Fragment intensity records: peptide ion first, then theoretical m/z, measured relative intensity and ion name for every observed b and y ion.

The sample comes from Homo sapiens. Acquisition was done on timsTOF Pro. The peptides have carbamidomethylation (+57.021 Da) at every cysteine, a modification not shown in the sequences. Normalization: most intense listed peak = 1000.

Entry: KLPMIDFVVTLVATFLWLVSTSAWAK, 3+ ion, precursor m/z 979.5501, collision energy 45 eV
[
218.150 496 (y(2)),
404.229 544 (y(3)),
470.280 256 (b(4)),
472.767 408 (b(8)(2+)),
475.266 1000 (y(4)),
522.302 712 (b(9)(2+)),
562.298 360 (y(5)),
572.825 184 (b(10)(2+)),
583.364 104 (b(5)),
629.367 368 (b(11)(2+)),
663.346 368 (y(6)),
678.902 864 (b(12)(2+)),
698.391 80 (b(6)),
714.420 592 (b(13)(2+)),
750.378 824 (y(7)),
764.944 184 (b(14)(2+)),
838.478 608 (b(15)(2+)),
845.459 256 (b(7)),
849.446 496 (y(8)),
895.020 384 (b(16)(2+)),
944.527 312 (b(8)),
962.531 624 (y(9)),
988.060 200 (b(17)(2+)),
1044.602 368 (b(18)(2+)),
1046.596 80 (y(19)(2+)),
1144.643 200 (b(10)),
1148.610 696 (y(10)),
1257.728 192 (b(11)),
1261.694 280 (y(11)),
1356.796 80 (b(12))
]

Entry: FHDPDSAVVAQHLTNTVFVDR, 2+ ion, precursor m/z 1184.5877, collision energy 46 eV
[
285.135 530 (b(2)),
400.162 348 (b(3)),
536.283 1000 (y(4)),
612.241 348 (b(5)),
1400.728 333 (y(12))
]

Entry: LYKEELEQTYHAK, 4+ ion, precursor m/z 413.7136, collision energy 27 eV
[
218.150 264 (y(2)),
310.164 1000 (y(5)(2+)),
355.209 609 (y(3)),
518.272 455 (y(4)),
534.292 255 (b(4)),
619.320 718 (y(5)),
624.299 646 (y(10)(2+)),
663.335 618 (b(5)),
747.378 536 (y(6)),
876.421 91 (y(7))
]

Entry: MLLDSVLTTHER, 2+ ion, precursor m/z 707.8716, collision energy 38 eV
[
245.132 176 (b(2)),
304.162 1000 (y(2)),
358.216 419 (b(3)),
441.220 297 (y(3)),
473.243 378 (b(4)),
542.268 554 (y(4)),
643.316 878 (y(5)),
756.400 865 (y(6)),
855.468 973 (y(7)),
942.500 297 (y(8)),
1057.527 662 (y(9)),
1170.611 459 (y(10))
]

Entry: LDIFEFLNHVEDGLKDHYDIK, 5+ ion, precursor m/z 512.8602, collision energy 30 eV
[
260.197 416 (y(2)),
342.202 267 (b(3)),
375.224 594 (y(3)),
459.738 871 (y(7)(2+)),
516.280 584 (y(8)(2+)),
538.287 436 (y(4)),
565.287 1000 (b(9)(2+)),
602.304 109 (y(10)(2+)),
618.313 277 (b(5)),
675.346 129 (y(5)),
716.359 248 (y(12)(2+)),
765.367 109 (b(13)(2+)),
784.889 624 (y(13)(2+)),
790.373 238 (y(6)),
898.452 317 (y(15)(2+)),
918.468 109 (y(7)),
943.470 544 (b(16)(2+)),
1031.552 416 (y(8)),
1036.508 465 (y(17)(2+)),
1088.573 416 (y(9)),
1203.600 515 (y(10)),
1431.711 287 (y(12))
]

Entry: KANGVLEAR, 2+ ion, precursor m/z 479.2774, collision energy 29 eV
[
246.156 377 (y(2)),
314.182 304 (b(3)),
375.199 377 (y(3)),
470.272 696 (b(5)),
488.283 486 (y(4)),
583.356 203 (b(6)),
587.351 225 (y(5)),
644.373 572 (y(6)),
712.399 72 (b(7)),
758.416 1000 (y(7)),
783.436 181 (b(8)),
829.453 761 (y(8))
]

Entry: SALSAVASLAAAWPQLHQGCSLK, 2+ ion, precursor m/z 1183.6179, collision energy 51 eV
[
359.193 397 (b(4)),
430.230 321 (b(5)),
507.260 628 (y(4)),
529.298 577 (b(6)),
564.281 526 (y(5)),
600.335 692 (b(7)),
687.367 769 (b(8)),
692.340 718 (y(6)),
800.451 269 (b(9)),
829.398 782 (y(7)),
871.488 167 (b(10)),
942.483 539 (y(8)),
942.525 487 (b(11)),
1013.563 1000 (b(12)),
1070.541 321 (y(9)),
1167.594 872 (y(10)),
1199.642 500 (b(13)),
1353.673 295 (y(11)),
1424.710 680 (y(12)),
1495.747 128 (y(13)),
1566.785 346 (y(14))
]

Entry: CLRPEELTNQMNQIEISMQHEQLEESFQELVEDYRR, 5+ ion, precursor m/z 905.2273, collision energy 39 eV
[
430.223 746 (b(3)),
449.726 896 (b(7)(2+)),
500.250 343 (b(8)(2+)),
557.271 806 (b(9)(2+)),
621.301 985 (b(10)(2+)),
656.318 851 (b(5)),
686.821 761 (b(11)(2+)),
721.357 313 (y(11)(2+)),
743.842 463 (b(12)(2+)),
785.361 642 (b(6)),
807.872 313 (b(13)(2+)),
898.445 1000 (b(7)),
906.942 522 (y(14)(2+)),
999.493 149 (b(8)),
1113.536 672 (b(9)),
1233.571 403 (y(19)(2+)),
1277.087 149 (y(20)(2+)),
1333.629 761 (y(21)(2+))
]

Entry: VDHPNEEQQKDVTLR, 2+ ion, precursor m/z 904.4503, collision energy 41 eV
[
288.203 432 (y(2)),
352.162 1000 (b(3)),
389.251 304 (y(3)),
449.214 360 (b(4)),
488.319 80 (y(4)),
563.257 400 (b(5)),
603.346 296 (y(5)),
692.300 552 (b(6)),
731.441 304 (y(6)),
821.342 464 (b(7)),
859.500 640 (y(7)),
949.401 80 (b(8)),
987.558 176 (y(8)),
1320.582 216 (b(11)),
1359.686 552 (y(11)),
1456.739 88 (y(12))
]